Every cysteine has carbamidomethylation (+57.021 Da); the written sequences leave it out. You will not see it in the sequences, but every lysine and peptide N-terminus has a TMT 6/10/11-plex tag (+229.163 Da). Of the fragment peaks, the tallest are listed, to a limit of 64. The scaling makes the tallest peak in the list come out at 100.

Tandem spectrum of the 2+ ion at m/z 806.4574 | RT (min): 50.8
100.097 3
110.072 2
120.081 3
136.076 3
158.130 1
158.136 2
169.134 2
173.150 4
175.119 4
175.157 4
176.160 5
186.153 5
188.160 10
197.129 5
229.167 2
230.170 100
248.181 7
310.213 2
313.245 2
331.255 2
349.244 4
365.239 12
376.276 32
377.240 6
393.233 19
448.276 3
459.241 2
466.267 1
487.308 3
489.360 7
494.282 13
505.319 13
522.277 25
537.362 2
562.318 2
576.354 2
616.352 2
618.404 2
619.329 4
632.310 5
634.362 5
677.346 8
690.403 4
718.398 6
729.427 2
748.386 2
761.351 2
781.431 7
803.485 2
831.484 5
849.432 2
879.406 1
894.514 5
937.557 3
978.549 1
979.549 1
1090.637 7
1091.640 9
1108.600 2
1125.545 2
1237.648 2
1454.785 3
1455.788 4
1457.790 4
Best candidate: YEPVLFEEK (0.99)
Modified residues: only the fixed ones | Molecular formula: C71[13C]8H120N12[15N]2O21 | Calculated mass: 1610.8962 Da | Precursor error: +2.5 ppm | Matched intensity: 68% | Backbone bonds with an ion: 8 of 8 | Order not shown by the fragments: none
Assignments:
m/z 120.081: immonium F
m/z 136.076: immonium Y
m/z 230.170: intact tag
m/z 310.213: int PVL
m/z 365.239: a1
m/z 376.276: y1
m/z 393.233: b1
m/z 487.308: y2-H2O
m/z 494.282: a2
m/z 505.319: y2
m/z 522.277: b2
m/z 616.352: y3-H2O
m/z 619.329: b3
m/z 634.362: y3
m/z 690.403: a4
m/z 718.398: b4
m/z 781.431: y4
m/z 803.485: a5
m/z 831.484: b5
m/z 894.514: y5
m/z 978.549: b6
m/z 979.549: b6 13C
m/z 1090.637: y7
m/z 1091.640: y7 13C

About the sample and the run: Sample source (organism): Mus musculus. Sample details: strain: C57BL/6 background; material: tibialis anterior muscle; health: mixed: healthy and Duchenne muscular dystrophy models; time: 16 weeks of age; multiplexed genotypes: wild type, mdx, mdx52 (3 mice each); fraction: IEF fraction 39. Digestion of the proteins employed trypsin. Acquisition: HCD on Q Exactive.